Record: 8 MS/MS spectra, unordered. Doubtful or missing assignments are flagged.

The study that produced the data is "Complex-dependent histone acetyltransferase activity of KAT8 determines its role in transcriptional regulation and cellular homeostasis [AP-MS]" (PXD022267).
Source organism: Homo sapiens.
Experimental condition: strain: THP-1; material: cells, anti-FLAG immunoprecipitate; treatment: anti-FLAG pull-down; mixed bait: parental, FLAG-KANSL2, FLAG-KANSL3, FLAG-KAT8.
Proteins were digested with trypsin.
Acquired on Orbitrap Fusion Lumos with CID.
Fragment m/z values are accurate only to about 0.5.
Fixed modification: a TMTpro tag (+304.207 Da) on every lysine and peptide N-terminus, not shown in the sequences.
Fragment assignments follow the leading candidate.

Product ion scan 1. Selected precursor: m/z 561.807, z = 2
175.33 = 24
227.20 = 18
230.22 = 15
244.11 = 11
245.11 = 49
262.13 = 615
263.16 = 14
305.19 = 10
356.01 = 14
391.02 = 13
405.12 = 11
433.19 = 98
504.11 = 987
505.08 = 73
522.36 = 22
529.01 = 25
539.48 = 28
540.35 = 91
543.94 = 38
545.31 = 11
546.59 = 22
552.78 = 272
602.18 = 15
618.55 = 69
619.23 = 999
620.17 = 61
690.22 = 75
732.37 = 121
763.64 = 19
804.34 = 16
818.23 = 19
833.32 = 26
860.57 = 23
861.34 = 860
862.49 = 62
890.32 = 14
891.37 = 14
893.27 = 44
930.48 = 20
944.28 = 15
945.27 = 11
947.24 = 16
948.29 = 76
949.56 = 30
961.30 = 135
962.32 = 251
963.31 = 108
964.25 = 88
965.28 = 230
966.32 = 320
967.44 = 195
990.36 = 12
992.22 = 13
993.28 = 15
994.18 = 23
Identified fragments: 245.11 y2-NH3, 262.13 y2, 433.19 b1, 504.11 y4 or b2, 552.78 prec-H2O^2, 619.23 y5 or b3, 690.22 y6, 732.37 b4, 833.32 a5, 861.34 b5, 862.49 b5 13C, 930.48 b6-H2O, 948.29 b6
Best match: QADIESR 98%
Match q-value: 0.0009
Residues the ladder does not order: A2-I4

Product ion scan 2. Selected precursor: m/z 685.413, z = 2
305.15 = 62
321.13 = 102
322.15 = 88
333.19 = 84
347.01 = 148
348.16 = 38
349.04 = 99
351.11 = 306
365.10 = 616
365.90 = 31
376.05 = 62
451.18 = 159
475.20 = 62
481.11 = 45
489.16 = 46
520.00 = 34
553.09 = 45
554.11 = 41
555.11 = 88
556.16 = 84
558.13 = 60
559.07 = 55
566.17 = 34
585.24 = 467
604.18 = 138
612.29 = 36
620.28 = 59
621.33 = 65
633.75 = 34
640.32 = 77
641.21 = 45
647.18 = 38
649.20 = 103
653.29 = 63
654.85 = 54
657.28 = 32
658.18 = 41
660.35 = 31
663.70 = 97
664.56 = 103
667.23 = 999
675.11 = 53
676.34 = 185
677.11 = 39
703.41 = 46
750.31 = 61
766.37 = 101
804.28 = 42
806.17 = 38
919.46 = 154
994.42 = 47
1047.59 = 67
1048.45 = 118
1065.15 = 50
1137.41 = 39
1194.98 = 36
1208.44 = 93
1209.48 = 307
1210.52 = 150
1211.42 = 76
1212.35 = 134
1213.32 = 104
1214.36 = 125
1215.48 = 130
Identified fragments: 376.05 b1, 451.18 y1, 489.16 b2, 566.17 y2, 604.18 b3, 649.20 y3-H2O, 667.23 y3, 676.34 prec-H2O^2, 703.41 b4, 766.37 y4, 804.28 b5, 919.46 b6, 994.42 y6
Best match: ALDVTDK 98%
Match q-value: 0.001
Residues the ladder does not order: none

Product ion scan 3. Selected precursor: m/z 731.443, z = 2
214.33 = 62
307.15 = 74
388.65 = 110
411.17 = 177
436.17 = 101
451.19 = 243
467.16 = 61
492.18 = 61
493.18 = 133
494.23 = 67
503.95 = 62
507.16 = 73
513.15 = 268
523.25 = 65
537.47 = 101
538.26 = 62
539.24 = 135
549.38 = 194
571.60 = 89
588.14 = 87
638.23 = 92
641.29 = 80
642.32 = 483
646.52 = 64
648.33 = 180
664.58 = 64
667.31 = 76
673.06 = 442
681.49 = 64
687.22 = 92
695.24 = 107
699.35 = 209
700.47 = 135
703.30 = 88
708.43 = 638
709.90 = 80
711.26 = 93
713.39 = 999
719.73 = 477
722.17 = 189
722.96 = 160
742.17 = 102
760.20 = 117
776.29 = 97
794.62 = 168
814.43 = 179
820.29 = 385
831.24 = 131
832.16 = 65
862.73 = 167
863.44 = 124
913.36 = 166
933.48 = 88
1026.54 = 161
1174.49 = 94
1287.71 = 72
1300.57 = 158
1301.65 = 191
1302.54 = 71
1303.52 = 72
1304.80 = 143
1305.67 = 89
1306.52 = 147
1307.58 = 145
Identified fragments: 436.17 b1, 549.38 b2, 642.32 y5, 648.33 b3, 722.17 prec-H2O^2, 814.43 y7, 820.29 b5, 913.36 y8, 933.48 b6, 1026.54 y9, 1174.49 b8, 1287.71 b9
Best match: MLVGDIIQIR 99%
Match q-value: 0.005
Residues the ladder does not order: G4-D5, I7-Q8

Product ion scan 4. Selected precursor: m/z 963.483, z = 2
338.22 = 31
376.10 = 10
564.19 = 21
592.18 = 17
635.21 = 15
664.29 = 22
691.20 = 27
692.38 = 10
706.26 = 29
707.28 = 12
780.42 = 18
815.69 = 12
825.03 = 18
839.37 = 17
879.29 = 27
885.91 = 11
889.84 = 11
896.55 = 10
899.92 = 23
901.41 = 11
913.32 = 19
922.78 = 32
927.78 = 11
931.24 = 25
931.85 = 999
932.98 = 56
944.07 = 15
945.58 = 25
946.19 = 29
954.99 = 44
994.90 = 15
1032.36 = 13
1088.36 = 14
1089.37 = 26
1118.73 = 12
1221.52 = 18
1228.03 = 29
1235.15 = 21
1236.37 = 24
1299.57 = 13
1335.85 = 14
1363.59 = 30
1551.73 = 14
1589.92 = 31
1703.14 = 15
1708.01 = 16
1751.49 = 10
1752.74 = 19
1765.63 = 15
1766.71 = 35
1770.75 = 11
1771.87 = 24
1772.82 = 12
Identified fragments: 338.22 y2, 691.20 b4, 692.38 b4 13C, 706.26 y6, 707.28 y6 13C
Best match: ASEVM[+15.9949]GPVEAAPEYR 90%
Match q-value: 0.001
Residues the ladder does not order: A1-V4, M5-E9, A10-E13, Y14-R15

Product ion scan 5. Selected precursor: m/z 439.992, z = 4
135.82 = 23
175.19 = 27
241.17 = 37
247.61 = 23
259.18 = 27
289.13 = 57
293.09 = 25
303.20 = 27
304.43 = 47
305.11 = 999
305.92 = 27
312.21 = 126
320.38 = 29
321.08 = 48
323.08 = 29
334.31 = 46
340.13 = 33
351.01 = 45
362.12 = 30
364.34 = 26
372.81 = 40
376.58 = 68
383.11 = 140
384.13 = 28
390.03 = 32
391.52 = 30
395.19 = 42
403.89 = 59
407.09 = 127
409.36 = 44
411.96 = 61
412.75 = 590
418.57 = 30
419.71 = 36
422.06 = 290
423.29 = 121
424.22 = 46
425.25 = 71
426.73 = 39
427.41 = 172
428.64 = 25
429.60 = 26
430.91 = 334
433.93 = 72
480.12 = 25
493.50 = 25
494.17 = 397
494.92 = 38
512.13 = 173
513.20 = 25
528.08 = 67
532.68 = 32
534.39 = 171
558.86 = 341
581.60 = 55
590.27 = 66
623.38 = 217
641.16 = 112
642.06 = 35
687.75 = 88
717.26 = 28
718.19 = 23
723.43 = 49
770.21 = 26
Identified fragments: 312.21 y2 or y5-H2O^2, 383.11 y3, 384.13 y3 13C, 412.75 b2^2, 494.17 b3^2, 512.13 y4, 513.20 y4 13C, 558.86 b4^2, 623.38 b5^2, 641.16 y5, 642.06 y5 13C, 687.75 b6^2, 770.21 y6
Best match: SKYEEEAHR 99%
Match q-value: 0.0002
Residues the ladder does not order: S1-K2, A7-R9

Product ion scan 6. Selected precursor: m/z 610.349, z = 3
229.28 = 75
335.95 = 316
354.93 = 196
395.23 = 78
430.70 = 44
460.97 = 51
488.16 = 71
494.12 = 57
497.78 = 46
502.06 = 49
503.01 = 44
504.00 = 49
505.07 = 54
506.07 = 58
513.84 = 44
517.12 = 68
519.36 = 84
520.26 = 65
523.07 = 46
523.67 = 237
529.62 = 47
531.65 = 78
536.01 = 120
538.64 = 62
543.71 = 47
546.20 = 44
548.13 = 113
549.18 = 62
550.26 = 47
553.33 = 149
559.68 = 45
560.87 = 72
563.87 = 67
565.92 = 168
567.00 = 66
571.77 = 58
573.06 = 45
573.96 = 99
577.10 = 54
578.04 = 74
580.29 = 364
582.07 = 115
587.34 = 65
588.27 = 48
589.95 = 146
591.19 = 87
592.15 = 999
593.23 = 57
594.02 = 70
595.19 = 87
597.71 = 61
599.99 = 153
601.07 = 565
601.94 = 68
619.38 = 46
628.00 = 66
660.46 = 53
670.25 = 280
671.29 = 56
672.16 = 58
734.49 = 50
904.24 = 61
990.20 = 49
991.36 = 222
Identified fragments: 335.95 y6^2, 523.67 b7^2, 580.29 b8^2, 670.25 y6, 671.29 y6 13C
Best match: EELIADALPVLADR 60%

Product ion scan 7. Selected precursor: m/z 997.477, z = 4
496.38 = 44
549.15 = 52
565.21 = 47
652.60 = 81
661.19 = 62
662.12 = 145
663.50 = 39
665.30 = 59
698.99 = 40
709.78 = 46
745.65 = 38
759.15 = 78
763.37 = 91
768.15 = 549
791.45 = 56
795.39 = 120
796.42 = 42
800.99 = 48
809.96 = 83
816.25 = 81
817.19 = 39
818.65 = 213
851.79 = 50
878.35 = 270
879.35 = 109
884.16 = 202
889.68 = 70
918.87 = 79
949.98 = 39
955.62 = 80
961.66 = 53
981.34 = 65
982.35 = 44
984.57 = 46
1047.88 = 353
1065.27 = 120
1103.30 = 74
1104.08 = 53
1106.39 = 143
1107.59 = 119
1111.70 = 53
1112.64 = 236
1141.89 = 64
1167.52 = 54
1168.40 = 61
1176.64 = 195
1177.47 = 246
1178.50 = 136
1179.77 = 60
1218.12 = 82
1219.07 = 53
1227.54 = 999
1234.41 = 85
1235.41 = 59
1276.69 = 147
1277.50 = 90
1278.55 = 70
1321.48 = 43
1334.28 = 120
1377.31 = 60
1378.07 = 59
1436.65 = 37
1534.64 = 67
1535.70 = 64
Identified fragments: 549.15 b2, 565.21 y2, 662.12 b3, 763.37 b4, 768.15 b11^2, 795.39 y4, 796.42 y4 13C, 818.65 y19^3 or b12^2, 878.35 b5, 879.35 b5 13C, 981.34 y6, 982.35 y6 13C, 1047.88 y16^2, 1106.39 b7, 1176.64 y18^2, 1177.47 y8, 1178.50 y8 13C, 1218.12 y19-H2O^2, 1227.54 y19^2, 1234.41 b8, 1235.41 b8 13C, 1276.69 y20^2, 1321.48 b9, 1534.64 b11, 1535.70 b11 13C
Best match: DELTDLDQSNVTEETPEGEEHHPVADTENK 99%
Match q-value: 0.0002
Residues the ladder does not order: D1-E2, L6-D7, T15-H22, P23-V24, A25-D26, T27-E28, N29-K30

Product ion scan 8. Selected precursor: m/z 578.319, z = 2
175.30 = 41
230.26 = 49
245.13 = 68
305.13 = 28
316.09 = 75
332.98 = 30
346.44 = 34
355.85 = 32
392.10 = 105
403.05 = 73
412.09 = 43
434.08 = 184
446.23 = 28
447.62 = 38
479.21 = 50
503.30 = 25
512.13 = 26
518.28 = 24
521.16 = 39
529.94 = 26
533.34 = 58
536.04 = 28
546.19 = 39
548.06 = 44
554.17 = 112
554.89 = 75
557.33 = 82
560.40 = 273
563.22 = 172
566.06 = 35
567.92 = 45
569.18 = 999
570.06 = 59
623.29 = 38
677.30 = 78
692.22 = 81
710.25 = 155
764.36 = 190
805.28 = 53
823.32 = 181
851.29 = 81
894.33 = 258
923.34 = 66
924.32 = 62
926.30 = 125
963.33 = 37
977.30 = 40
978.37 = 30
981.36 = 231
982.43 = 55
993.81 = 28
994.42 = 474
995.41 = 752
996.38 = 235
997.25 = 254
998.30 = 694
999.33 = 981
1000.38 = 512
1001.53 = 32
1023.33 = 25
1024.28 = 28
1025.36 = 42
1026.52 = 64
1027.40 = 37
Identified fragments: 316.09 y3-NH3, 332.98 y3, 392.10 b1, 446.23 y4, 479.21 b2, 518.28 b3-H2O, 569.18 prec-H2O^2, 623.29 b4, 677.30 y7, 692.22 b5-H2O, 710.25 b5, 764.36 y8, 805.28 b6-H2O, 823.32 b6, 894.33 b7, 963.33 b8-H2O, 981.36 b8, 982.43 b8 13C
Best match: SSGSSLASR 99%
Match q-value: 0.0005
Residues the ladder does not order: G3-S4